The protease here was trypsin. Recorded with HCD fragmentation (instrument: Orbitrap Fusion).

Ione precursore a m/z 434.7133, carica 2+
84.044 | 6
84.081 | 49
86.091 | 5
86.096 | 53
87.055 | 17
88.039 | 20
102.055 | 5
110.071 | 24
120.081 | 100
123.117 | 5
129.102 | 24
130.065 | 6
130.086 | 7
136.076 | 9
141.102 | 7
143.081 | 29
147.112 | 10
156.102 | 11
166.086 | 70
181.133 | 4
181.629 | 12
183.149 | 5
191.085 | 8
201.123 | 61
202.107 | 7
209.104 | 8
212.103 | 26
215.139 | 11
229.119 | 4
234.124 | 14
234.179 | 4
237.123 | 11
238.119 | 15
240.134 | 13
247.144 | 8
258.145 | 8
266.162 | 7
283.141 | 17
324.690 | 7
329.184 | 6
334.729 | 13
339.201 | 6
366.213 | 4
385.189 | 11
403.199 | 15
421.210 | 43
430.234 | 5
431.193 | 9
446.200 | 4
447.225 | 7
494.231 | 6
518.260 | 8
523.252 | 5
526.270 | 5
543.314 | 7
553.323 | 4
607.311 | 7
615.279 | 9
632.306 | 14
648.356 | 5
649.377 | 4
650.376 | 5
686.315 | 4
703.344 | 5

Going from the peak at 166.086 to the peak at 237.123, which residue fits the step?
Measured gap 71.037 versus residue mass 71.037: a match to alanine (A).

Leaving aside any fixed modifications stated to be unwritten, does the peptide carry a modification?
No modification to report.

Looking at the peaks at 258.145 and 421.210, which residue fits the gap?
The gap amounts to 163.065; the matching residue is tyrosine (Y) at residue mass 163.063.

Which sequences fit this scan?
KEYPNAF - very high

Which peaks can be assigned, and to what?
  84.044 immonium E-H2O
  84.081 immonium K-NH3
  87.055 immonium N
  102.055 immonium E
  120.081 immonium F
  136.076 immonium Y
  166.086 y(1)+
  237.123 y(2)+
  240.134 b(2)-H2O+
  258.145 b(2)+
  283.141 int. PNA
  403.199 b(3)-H2O+
  421.210 b(3)+
  431.193 y(4)-NH3+
  446.200 int. YPNA
  518.260 b(4)+
  615.279 b(5)-NH3+
  632.306 b(5)+
  686.315 b(6)-NH3+
  703.344 b(6)+

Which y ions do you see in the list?
y1 and y2.

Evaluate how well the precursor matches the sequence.
Theoretical m/z = 434.7136, thus error = -0.7 ppm.

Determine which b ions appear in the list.
b2, b3, b4, b5 and b6.